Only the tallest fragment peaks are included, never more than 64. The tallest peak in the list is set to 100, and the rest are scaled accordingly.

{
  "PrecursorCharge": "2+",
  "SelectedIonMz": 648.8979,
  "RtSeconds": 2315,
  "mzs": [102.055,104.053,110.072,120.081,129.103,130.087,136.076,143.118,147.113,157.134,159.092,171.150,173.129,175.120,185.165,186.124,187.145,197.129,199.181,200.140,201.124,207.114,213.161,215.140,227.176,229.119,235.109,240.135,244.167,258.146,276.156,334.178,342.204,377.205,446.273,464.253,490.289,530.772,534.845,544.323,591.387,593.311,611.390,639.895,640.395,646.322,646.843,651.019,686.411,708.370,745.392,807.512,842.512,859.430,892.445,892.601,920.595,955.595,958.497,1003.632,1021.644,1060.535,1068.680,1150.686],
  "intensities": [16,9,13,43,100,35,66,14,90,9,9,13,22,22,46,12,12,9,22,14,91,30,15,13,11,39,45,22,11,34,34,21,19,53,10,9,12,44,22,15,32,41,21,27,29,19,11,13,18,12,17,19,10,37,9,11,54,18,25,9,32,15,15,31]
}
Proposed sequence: DIILRPVITEK
ID confidence: 99%
Lower-ranked matches: n/a
PTMs: none
Chemical formula: C59H105N15O17
Mass error: -0.0 ppm
Cleavages seen: 9 of 10
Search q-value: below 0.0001
Observed mass: 1295.781 Da
Stretches of unproven order: P6-V7
Peak assignments: [(129.103, "y1-H2O"), (201.124, "a2"), (147.113, "y1"), (920.595, "b8"), (377.205, "y3"), (185.165, "int VI-CO"), (229.119, "b2"), (130.087, "y1-NH3"), (276.156, "y2"), (258.146, "y2-H2O"), (591.387, "y10++"), (1021.644, "b9"), (1150.686, "b10"), (640.395, "precursor-H2O++ 13C"), (639.895, "precursor-H2O++"), (534.845, "y9++"), (199.181, "int II-CO"), (611.390, "b5"), (342.204, "b3"), (807.512, "b7"), (686.411, "y6"), (955.595, "y8"), (102.055, "imm E"), (213.161, "int VI"), (1068.680, "y9"), (215.140, "int IT"), (187.145, "int IT-CO"), (490.289, "y4"), (227.176, "int II"), (892.601, "a8"), (842.512, "y7"), (1003.632, "b9-H2O"), (197.129, "int PV")]

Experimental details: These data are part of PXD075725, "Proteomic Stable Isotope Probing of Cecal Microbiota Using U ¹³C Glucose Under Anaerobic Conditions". Proteins were subjected to digestion with trypsin. Recorded with HCD fragmentation (instrument: Orbitrap Fusion Lumos).